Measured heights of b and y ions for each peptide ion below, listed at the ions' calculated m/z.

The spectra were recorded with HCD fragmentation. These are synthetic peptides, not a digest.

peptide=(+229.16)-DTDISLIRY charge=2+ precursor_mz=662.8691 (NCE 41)
987.556	10 [b_7]
980.541	28 [y_8]
879.493	5 [y_7]
874.472	32 [b_6]
764.466	54 [y_6]
761.388	82 [b_5]
674.356	36 [b_4]
651.382	8 [y_5]
572.332	10 [b_8^2+]
564.350	3 [y_4]
561.272	100 [b_3]
451.266	5 [y_3]
446.245	7 [b_2]
345.197	21 [b_1]
338.182	8 [y_2]
182.081	2 [y_1]

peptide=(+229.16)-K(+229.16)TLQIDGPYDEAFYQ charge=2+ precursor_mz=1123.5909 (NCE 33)
1789.974	1 [b_12]
1718.937	1 [b_11]
1589.894	3 [b_10]
1474.867	2 [b_9]
1214.751	10 [b_7]
1157.729	46 [b_6]
1089.452	2 [y_9]
1050.556	6 [b_14^2+]
1042.703	13 [b_5]
969.025	30 [b_13^2+]
929.618	20 [b_4]
895.490	100 [b_12^2+]
859.972	99 [b_11^2+]
801.560	10 [b_3]
795.451	94 [b_10^2+]
737.937	17 [b_9^2+]
688.476	6 [b_2]
657.288	1 [y_5]
656.405	7 [b_8^2+]
607.879	21 [b_7^2+]
587.428	14 [b_1]
528.245	2 [y_4]
457.208	5 [y_3]
310.140	40 [y_2]
147.076	29 [y_1]

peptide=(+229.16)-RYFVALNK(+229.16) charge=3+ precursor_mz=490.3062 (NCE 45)
1093.636	3 [b_7]
979.593	4 [b_6]
866.509	26 [b_5]
795.471	36 [b_4]
773.508	5 [y_5]
696.403	33 [b_3]
674.440	28 [y_4]
603.403	30 [y_3]
549.335	19 [b_2]
547.321	3 [b_7^2+]
490.319	100 [y_2]
433.758	30 [b_5^2+]
398.239	33 [b_4^2+]
386.271	34 [b_1]
376.276	63 [y_1]
348.705	39 [b_3^2+]
275.171	28 [b_2^2+]
193.639	61 [b_1^2+]

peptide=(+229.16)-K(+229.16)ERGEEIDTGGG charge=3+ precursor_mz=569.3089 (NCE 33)
815.944	4 [b_11^2+]
787.433	41 [b_10^2+]
758.922	27 [b_9^2+]
708.398	100 [b_8^2+]
650.885	15 [b_7^2+]
594.343	25 [b_6^2+]
529.822	4 [b_5^2+]
436.790	4 [b_3^2+]
358.739	3 [b_2^2+]
291.130	6 [y_4]
190.082	16 [y_3]
133.061	28 [y_2]